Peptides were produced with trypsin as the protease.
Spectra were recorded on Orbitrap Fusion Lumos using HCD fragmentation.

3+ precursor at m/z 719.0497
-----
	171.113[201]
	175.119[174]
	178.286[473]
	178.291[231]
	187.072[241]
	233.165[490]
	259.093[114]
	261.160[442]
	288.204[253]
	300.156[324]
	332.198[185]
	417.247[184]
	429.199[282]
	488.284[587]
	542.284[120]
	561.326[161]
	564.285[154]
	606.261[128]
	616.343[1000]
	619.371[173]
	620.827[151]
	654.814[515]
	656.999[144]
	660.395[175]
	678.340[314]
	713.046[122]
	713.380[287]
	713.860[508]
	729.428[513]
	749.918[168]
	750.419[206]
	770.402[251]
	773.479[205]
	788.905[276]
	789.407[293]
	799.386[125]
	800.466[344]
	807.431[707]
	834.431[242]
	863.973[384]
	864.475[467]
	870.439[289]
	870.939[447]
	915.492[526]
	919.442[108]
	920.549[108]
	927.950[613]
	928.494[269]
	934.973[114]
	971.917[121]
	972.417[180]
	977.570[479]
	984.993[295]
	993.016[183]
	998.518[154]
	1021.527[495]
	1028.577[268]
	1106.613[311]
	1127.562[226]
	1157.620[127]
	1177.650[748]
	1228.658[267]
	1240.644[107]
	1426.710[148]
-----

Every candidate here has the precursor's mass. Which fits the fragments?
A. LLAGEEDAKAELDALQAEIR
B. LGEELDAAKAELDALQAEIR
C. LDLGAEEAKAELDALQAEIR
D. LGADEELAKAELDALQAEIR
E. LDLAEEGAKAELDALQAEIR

Candidate B, LGEELDAAKAELDALQAEIR.

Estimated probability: 99%
Assignments:
171.113,b2
175.119,y1
187.072,internal GE
259.093,internal EE
288.204,y2
300.156,b3
417.247,y3
429.199,b4
488.284,y4
542.284,b5
564.285,b11^2
616.343,y5
620.827,b12^2
678.340,b13^2
713.046,precursor-18^3
713.380,precursor-17^3
713.860,b14^2
729.428,y6
749.918,y14^2
750.419,y14^2 M+1
770.402,b15^2
799.386,b8
800.466,y7
807.431,y15^2
834.431,b16^2
863.973,y16^2
864.475,y16^2 M+1
915.492,y8
928.494,y17^2
993.016,y18^2
998.518,b10
1021.527,y19^2
1028.577,y9
1127.562,b11
1157.620,y10
1228.658,y11
1240.644,b12
1426.710,b14